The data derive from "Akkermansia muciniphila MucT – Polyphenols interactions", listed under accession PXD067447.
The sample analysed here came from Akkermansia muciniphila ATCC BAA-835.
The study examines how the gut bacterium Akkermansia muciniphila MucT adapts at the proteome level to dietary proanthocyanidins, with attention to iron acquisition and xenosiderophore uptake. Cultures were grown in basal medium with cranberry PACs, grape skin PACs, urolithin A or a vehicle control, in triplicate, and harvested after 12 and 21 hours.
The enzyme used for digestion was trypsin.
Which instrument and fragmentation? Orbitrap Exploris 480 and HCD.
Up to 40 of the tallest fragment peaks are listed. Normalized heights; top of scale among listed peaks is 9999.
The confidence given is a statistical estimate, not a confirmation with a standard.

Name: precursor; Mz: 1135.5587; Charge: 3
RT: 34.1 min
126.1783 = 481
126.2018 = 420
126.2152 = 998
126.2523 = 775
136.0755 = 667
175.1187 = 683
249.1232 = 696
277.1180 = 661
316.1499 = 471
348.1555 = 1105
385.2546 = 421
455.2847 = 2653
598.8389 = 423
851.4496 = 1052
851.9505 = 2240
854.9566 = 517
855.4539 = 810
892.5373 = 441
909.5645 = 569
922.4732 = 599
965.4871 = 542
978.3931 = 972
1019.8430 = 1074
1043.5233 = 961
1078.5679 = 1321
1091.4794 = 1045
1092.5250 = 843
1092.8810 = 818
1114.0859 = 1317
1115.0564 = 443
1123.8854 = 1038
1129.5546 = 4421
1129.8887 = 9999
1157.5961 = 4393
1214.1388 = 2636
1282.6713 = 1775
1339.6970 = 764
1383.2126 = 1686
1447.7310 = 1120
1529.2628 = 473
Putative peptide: EFAYESNHLSAGQYVTYTFSAEPSAIRPIR
How sure: very strong
Mods: none | Molecular formula: C154H226N40O48 | Calculated monoisotopic mass: 3403.6473 Da | Cleavages seen: 15 of 29 | Taxon: Akkermansia muciniphila | Precursor neutral mass: 3403.654 Da
What each peak is:
136.0755  Y immonium
175.1187  y1
249.1232  a2
277.1180  b2
348.1555  b3
385.2546  y3
455.2847  y8++
598.8389  y11++
854.9566  y15++
855.4539  y15++ iso1
892.5373  y8-NH3
909.5645  y8
978.3931  b8
1019.8430  y27+++
1043.5233  y28+++
1078.5679  y19++
1091.4794  b9
1114.0859  y20++
1129.5546  parent-H2O+++
1129.8887  parent-NH3+++
1157.5961  y21++
1214.1388  y22++
1282.6713  y23++
1339.6970  y24++
1383.2126  y25++
1447.7310  y26++
1529.2628  y27++